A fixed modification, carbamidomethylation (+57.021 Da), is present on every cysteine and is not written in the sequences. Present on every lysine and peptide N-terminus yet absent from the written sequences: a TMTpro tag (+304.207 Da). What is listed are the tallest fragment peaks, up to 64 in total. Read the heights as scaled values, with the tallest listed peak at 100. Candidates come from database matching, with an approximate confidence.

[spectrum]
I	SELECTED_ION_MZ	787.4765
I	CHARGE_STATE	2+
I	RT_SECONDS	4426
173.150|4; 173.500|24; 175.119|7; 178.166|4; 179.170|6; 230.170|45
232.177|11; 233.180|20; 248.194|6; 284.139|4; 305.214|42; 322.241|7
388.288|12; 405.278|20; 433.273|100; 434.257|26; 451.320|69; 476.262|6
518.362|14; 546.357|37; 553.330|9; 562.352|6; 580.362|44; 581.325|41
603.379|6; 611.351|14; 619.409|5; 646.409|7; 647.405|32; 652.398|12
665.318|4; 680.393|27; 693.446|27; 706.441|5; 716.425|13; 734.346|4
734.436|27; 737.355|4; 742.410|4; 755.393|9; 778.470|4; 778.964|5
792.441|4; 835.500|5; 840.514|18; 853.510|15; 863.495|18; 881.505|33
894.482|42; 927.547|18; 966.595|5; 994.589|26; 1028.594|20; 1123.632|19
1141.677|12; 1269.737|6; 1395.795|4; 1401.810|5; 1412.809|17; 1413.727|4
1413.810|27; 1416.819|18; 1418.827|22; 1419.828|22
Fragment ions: 451.32 [y1], 580.36 [y2], 693.45 [y3], 840.51 [y4], 927.55 [y5], 1028.59 [y6], 1141.68 [y7], 433.27 [b1], 546.36 [b2], 647.41 [b3], 734.44 [b4], 881.51 [b5], 994.59 [b6], 1123.63 [b7], 562.35 [y2-H2O], 716.43 [b4-H2O], 863.50 [b5-H2O], 405.28 [a1], 518.36 [a2], 619.41 [a3], 706.44 [a4], 853.51 [a5], 966.60 [a6], 778.47 [p-H2O²⁺], 778.96 [p-NH3²⁺], 305.21 [tag ion]
Candidate peptides:
1. QLTSFIEK - 99%
Modified residues: only the fixed ones; Monoisotopic mass: 1572.9372 Da; Precursor mass error: +0.8 ppm; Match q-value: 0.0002; From protein: Vitamin D-binding protein (Gc, P04276); Protein's organism: Rattus norvegicus; Measured neutral mass: 1572.938 Da

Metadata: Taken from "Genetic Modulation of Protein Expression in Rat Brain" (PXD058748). The sample is from Rattus norvegicus. Sample conditions: material: whole brain. Proteins were proteolysed with trypsin. Instrument: Orbitrap Fusion; fragmentation: HCD.